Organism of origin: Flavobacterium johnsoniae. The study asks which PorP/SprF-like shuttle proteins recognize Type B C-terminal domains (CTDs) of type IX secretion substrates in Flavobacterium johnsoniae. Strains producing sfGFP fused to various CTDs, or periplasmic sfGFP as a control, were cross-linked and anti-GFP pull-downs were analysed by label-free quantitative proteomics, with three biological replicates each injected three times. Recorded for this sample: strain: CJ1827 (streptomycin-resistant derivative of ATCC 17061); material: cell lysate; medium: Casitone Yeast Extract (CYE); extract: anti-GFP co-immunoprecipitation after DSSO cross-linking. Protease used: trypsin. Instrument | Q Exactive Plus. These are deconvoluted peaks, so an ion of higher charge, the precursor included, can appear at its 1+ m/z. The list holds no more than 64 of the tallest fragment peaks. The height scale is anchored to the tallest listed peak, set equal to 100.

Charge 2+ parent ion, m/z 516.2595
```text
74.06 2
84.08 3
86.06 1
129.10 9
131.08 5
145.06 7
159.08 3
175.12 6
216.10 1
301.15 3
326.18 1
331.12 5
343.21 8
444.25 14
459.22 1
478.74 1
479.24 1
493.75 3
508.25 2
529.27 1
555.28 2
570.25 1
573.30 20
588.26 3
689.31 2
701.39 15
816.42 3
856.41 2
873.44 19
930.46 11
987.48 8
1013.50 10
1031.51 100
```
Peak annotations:
  175.12 y1 +R
  343.21 y3 +PA
  444.25 y4 +T
  573.30 y5 +E
  701.39 y6 +K
  816.42 y7 +D
  873.44 y8 +G
  159.08 b1 +(cam)-T
  216.10 b2 +G
  331.12 b3 +D
  459.22 b4 +K
  588.26 b5 +E
  689.31 b6 +T
  326.18 y3-17
  555.28 y5-18
  856.41 y8-17
  570.25 b5-18
  131.08 a1
  1031.51 precursor
  301.15 internal-GDK
  74.06 imm(T)
  84.08 imm(K-17)
Peptide: (cam)-TGDKETPAR
How sure: moderate
Next best: TGD(cam)KETPAR (very weak)
Too few site-determining ions to place the modification firmly.